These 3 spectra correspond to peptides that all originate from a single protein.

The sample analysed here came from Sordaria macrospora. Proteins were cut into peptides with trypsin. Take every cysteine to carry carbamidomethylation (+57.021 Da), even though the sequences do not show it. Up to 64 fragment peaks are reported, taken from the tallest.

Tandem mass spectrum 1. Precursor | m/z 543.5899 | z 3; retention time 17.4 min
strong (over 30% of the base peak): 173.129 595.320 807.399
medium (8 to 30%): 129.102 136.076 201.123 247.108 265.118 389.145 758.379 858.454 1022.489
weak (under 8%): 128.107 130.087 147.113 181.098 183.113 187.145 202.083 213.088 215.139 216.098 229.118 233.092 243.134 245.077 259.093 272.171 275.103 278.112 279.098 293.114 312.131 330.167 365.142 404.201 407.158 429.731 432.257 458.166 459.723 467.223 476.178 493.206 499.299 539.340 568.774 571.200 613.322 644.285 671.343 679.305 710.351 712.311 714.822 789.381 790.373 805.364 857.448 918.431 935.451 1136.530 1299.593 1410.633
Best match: SLEYNSQPDYREK
Match confidence: very strong
Peak identities: {"129.102": "y1-H2O", "130.087": "y1-NH3", "136.076": "imm. Y", "147.113": "y1", "173.129": "a2", "183.113": "b2-H2O", "201.123": "b2", "202.083": "int(NS)", "213.088": "int(PD)", "215.139": "int(LE-CO)", "216.098": "int(SQ)", "243.134": "int(LE)", "265.118": "int(EY-CO)", "275.103": "int(EY-H2O)", "278.112": "int(YN)", "279.098": "int(DY)", "293.114": "int(EY)", "330.167": "b3", "389.145": "int(EYN-H2O)", "404.201": "y6++", "407.158": "int(EYN)", "432.257": "y3", "459.723": "y7-NH3++", "493.206": "int(YNSQ)", "568.774": "y9++", "595.320": "y4", "710.351": "y5", "714.822": "y11++", "789.381": "y6-H2O", "790.373": "y6-NH3", "807.399": "y6", "918.431": "y7-NH3", "935.451": "y7", "1022.489": "y8", "1136.530": "y9", "1299.593": "y10", "1410.633": "y11-H2O"}

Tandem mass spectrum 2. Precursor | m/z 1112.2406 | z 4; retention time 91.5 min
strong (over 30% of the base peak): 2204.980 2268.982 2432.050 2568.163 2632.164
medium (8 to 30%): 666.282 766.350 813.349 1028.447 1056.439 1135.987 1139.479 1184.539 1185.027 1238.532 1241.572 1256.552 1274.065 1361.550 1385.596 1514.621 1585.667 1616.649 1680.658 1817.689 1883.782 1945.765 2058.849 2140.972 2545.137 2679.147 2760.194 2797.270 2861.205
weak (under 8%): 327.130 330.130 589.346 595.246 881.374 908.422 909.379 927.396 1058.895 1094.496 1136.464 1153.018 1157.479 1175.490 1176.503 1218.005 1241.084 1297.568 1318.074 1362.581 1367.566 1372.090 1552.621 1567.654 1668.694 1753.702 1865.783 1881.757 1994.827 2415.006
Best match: GHSPSEAFNETVEEATQSLYPLIGAHGM(+15.99)DWM(+15.99)FDACSTTAR
Match confidence: very strong
Peak identities: {"330.130": "int(EEA)", "589.346": "int(PLIGAH)", "595.246": "b6", "666.282": "b7", "766.350": "y7", "813.349": "b8", "881.374": "y8", "909.379": "b9-H2O", "927.396": "b9", "1028.447": "y9", "1056.439": "b10", "1139.479": "b11-H2O", "1157.479": "b11", "1175.490": "y10", "1176.503": "y10 isotope", "1238.532": "b12-H2O", "1256.552": "b12", "1297.568": "y11-CH4SO", "1361.550": "y11", "1367.566": "b13-H2O", "1372.090": "y24-NH3++", "1385.596": "b13", "1514.621": "b14", "1567.654": "b15-H2O", "1585.667": "b15", "1616.649": "y14-CH4SO", "1668.694": "b16-H2O", "1680.658": "y14", "1753.702": "y15-CH4SO", "1817.689": "y15", "1881.757": "y17-CH4SO", "1883.782": "b18-H2O", "1945.765": "y17", "2058.849": "y18", "2204.980": "y20-CH4SO", "2268.982": "y20", "2415.006": "y21-NH3", "2432.050": "y21", "2545.137": "y22", "2568.163": "y23-CH4SO", "2632.164": "y23", "2760.194": "y24", "2797.270": "y25-CH4SO"}

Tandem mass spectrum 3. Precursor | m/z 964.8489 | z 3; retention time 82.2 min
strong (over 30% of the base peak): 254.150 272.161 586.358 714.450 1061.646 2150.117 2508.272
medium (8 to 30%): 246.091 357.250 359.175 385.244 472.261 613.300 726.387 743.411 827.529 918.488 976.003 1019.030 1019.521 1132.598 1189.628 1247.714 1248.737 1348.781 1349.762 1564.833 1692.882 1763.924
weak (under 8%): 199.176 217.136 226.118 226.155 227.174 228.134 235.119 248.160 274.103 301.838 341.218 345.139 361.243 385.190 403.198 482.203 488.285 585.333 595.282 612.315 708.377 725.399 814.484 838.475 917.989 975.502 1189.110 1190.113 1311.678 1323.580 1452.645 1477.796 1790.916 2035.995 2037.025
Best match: GTIIMNLLSDAAQSETWPHIKPQITK
Match confidence: very strong
Peak identities: {"226.118": "int(PQ)", "226.155": "int(KP)", "227.174": "int(II)", "228.134": "int(NL)", "235.119": "int(PH)", "246.091": "int(MN)", "248.160": "y2", "254.150": "b3-H2O", "272.161": "b3", "274.103": "int(SDA)", "341.218": "int(NLL)", "345.139": "int(QSE)", "357.250": "a4", "359.175": "int(IMN)", "361.243": "y3", "385.244": "b4", "586.358": "y5", "612.315": "b6-H2O", "613.300": "b6-NH3", "714.450": "y6", "725.399": "b7-H2O", "726.387": "b7-NH3", "743.411": "b7", "827.529": "y7", "838.475": "b8-H2O", "917.989": "y16++", "975.502": "y17++", "1019.030": "y18++", "1061.646": "y9", "1189.110": "y21++", "1247.714": "y10", "1311.678": "b13-NH3", "1348.781": "y11", "1477.796": "y12", "1564.833": "y13", "1692.882": "y14", "1763.924": "y15", "2037.025": "y18", "2150.117": "y19", "2508.272": "y22"}

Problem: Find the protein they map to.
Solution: Ketol-acid reductoisomerase, mitochondrial (SMACR_03111, A0A8S8ZUD5).

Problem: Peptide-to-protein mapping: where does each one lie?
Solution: GTIIMNLLSDAAQSETWPHIKPQITK (143-168), GHSPSEAFNETVEEATQSLYPLIGAHGMDWMFDACSTTAR (287-326), SLEYNSQPDYREK (360-372).

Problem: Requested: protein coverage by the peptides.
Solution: 79 of 401 residues covered (20%).